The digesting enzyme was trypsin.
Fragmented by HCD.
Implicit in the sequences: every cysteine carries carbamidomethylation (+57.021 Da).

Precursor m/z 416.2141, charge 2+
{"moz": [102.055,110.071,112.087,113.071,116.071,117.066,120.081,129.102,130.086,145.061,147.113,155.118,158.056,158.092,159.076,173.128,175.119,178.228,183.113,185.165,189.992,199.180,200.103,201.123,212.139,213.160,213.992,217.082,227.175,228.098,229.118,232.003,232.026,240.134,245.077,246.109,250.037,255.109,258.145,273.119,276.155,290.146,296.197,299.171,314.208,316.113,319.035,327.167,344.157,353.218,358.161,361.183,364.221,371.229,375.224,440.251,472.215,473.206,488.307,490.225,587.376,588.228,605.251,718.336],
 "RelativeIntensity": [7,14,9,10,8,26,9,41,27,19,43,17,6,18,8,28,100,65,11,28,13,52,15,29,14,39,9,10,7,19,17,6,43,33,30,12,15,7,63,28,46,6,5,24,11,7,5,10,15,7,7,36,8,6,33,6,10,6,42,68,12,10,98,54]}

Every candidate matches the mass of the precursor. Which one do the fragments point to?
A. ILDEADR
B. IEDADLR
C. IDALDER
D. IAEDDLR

Option: A; peptide: ILDEADR. Matches among the b and y ions: 7 for A, 3 for B, 3 for C and 2 for D.

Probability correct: 0.99
Ions assigned:
imm. E	102.055
imm. R-17	112.087
y1-17	158.092
y1	175.119
a2	199.180
b2	227.175
y2-17	273.119
y2	290.146
a3	314.208
internal DEA	316.113
y3-17	344.157
internal LDE	358.161
y3	361.183
y4-18	472.215
y4	490.225
y5-17	588.228
y5	605.251
y6	718.336